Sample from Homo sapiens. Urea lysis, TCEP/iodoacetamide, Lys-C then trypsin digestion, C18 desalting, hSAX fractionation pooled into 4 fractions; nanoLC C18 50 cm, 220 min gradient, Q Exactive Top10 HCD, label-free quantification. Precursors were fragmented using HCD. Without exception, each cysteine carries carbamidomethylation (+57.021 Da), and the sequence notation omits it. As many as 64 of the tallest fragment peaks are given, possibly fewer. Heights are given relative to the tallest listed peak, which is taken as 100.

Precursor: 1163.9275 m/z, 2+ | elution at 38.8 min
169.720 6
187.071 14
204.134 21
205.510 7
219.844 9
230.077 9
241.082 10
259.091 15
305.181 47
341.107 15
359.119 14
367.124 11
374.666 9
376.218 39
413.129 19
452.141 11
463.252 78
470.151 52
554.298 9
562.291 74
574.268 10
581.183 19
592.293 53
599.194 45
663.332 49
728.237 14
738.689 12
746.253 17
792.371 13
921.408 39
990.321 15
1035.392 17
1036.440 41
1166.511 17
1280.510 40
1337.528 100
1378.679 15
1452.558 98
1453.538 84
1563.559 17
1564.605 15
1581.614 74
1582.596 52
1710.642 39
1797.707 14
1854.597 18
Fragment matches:
204.134: y2
305.181: y3
376.218: y4
463.252: y5
592.293: y6
663.332: y7
792.371: y8
921.408: y9
1036.440: y10
1280.510: y12
1337.528: y13
1452.558: y14
1581.614: y15
1710.642: y16
259.091: b2
746.253: b7
990.321: b9
241.082: b2-H2O
413.129: b4-H2O
470.151: b5-H2O
599.194: b6-H2O
728.237: b7-H2O
187.071: internal EG
230.077: internal GDG
359.119: internal EGDG
Hits:
#1 EEGDGEEEDGDEDEEAESATGK (very strong)
Formula: C88H131N23O51
Calculated mass: 2325.8364 Da
Error: +1.7 ppm
Intensity explained: 68%
From protein: Prothymosin alpha (PTMA, P06454)
Protein positions: 68-89
Neutral mass: 2325.840 Da